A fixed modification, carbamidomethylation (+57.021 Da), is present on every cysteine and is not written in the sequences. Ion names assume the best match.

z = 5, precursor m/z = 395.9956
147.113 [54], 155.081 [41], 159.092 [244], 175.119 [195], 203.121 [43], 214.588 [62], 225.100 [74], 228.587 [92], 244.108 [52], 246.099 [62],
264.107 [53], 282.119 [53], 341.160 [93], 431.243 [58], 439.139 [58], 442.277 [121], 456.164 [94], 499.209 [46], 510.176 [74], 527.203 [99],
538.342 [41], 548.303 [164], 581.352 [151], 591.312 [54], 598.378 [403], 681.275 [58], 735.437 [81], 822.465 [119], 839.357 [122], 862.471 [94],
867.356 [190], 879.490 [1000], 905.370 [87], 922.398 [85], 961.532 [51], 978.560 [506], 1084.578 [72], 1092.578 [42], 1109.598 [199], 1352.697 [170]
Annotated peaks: no assignments
Putative peptide: unassigned

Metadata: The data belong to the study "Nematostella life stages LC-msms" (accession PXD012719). Source species: Nematostella vectensis. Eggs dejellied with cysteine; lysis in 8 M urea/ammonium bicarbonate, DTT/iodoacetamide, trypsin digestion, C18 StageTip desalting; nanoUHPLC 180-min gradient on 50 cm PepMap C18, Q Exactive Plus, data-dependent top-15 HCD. The proteins underwent trypsin digestion. Multiply charged fragments may be listed at their singly charged m/z, since the data were charge-deconvoluted.